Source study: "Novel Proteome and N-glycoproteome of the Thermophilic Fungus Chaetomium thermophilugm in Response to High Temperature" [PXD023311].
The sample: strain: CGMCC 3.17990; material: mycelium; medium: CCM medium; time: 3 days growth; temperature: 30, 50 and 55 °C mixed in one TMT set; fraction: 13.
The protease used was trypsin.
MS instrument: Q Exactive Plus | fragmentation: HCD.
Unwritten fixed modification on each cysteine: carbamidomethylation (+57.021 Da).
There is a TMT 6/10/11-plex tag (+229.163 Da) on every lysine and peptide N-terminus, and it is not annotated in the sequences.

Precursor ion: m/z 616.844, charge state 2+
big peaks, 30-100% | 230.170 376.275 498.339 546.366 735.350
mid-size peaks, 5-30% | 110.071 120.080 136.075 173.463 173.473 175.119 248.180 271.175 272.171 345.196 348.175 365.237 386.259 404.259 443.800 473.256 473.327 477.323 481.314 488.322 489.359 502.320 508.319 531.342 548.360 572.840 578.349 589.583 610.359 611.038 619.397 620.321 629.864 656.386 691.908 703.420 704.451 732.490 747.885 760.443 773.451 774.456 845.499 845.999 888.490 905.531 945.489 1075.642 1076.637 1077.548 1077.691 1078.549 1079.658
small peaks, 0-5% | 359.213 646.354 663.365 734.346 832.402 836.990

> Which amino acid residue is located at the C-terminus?
Arginine [R].

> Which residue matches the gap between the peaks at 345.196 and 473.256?
Measured gap 128.060 versus residue mass 128.059: a match to glutamine (Q).

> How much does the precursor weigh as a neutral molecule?
1231.673 Da, i.e. (m/z − 1.00728) × 2.

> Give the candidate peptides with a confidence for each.
DQFDPILR (prob. 99%)

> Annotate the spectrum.
b(4) (735.35), y(4) (498.34), whole tag (230.17), y(1) (175.12), b(1) (345.20), b(6) (945.49), y(7) (888.49), b(3) (620.32), b(2) (473.26), y(2)-NH3 (271.18), y(4)-NH3 (481.31), Imm-F (120.08), b(5) (832.40)

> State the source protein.
dihydroorotase (CTHT_0063400, G0SED9, Chaetomium thermophilum), residues 120 to 127.